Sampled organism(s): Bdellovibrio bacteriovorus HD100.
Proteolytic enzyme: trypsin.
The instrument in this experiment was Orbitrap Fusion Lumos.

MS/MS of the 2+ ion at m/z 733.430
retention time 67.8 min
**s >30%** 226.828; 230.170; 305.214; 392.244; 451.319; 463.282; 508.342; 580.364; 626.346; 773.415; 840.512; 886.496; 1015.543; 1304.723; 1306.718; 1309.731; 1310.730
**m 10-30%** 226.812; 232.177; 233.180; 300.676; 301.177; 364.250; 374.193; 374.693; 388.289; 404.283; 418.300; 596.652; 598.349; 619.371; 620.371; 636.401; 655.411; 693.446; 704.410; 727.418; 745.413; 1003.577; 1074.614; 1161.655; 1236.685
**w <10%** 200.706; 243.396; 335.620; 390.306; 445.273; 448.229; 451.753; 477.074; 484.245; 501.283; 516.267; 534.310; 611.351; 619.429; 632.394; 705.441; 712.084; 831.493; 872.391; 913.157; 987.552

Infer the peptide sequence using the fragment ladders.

Neutral precursor mass: 1464.845 Da, from m/z 733.430 at charge 2+.

The y ladder begins at 19.018 (water plus a proton) and is read from the C-terminus:
y1 451.319: +432.301 = K(+304.21)
y2 580.364: +129.045 = E
y3 693.446: +113.082 = L/I
y4 840.512: +147.066 = F
y5 1003.577: +163.065 = Y
y6 1074.614: +71.037 = A
Difference between MH+ and the last y ion: 391.24 = S with the terminal +304.21

b ladder from the N-terminus, baseline proton = 1.007:
b1 392.244: +391.237 = S with the terminal +304.21
b2 463.282: +71.038 = A
b3 626.346: +163.064 = Y
b4 773.415: +147.069 = F
b5 886.496: +113.081 = L/I
b6 1015.543: +129.047 = E
From the last b ion up to MH+ less water: 432.30 = K(+304.21)

The matching peptide is [TMTpro]-SAYFLEK[TMTpro]; 1464.847 Da is its calculated mass. The mass differences alone cannot distinguish L from I.

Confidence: 0.99
Assignments:
whole tag	305.214
a(1)	364.250
b(1)	392.244
b(2)-H2O	445.273
y(1)	451.319
b(2)	463.282
y(2)	580.364
a(3)	598.349
b(3)	626.346
y(3)	693.446
b(4)	773.415
y(4)	840.512
b(5)	886.496
a(6)	987.552
y(5)	1003.577
b(6)	1015.543
y(6)	1074.614